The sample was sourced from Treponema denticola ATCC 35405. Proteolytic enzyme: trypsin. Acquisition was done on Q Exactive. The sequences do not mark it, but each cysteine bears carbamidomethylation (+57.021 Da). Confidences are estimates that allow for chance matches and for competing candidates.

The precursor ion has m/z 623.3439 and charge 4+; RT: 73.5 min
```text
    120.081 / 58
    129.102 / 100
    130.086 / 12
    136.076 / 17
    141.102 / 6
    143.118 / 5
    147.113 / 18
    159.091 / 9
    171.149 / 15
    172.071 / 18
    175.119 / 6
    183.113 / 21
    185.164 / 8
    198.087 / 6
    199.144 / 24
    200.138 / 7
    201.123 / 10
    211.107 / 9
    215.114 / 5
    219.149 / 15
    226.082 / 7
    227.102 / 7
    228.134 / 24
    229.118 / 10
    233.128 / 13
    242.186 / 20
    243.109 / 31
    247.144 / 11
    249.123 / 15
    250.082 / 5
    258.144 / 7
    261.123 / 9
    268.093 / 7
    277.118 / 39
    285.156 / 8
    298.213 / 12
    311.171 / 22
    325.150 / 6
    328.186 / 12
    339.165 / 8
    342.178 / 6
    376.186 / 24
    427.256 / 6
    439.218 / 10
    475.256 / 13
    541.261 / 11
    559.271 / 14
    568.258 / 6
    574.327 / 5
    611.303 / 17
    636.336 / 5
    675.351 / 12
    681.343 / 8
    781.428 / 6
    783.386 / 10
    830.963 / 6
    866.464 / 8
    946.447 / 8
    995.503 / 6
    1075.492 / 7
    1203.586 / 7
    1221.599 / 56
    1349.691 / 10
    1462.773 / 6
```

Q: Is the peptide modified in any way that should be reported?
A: No modification to report.

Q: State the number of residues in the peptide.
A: 22 residues.

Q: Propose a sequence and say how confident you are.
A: INGAVFEVVVLKPEEGKLEYEK [99%]

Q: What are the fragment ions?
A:
y1-H2O 129.102
imm. F 120.081
y10 1221.599
internal-NGA 243.109
internal-VFE 376.186
b2 228.134
y1 147.113
imm. Y 136.076
y10++ 611.303
internal-VFEV 475.256
internal-EVV 328.186
internal-VVV 298.213
y1-NH3 130.086
y11++ 675.351
internal-PEEGK 541.261
y11 1349.691
y3 439.218
b2-NH3 211.107
y5 681.343
b3 285.156
y7 866.464
b4-NH3 339.165
y2-H2O 258.144
a2 200.138
y10-H2O 1203.586
y13++ 781.428
y4 568.258
y14++ 830.963
internal-NGAV 342.178
internal-EVVV 427.256
y8 995.503
y12 1462.773

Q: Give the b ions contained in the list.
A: b2 and b3.

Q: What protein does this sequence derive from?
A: Serine protease (TDE_1728, Q73LY4), residues 33 to 54.

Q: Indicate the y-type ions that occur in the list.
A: y1, y3, y4, y5, y7, y8, y10, y11, y12, y13 and y14.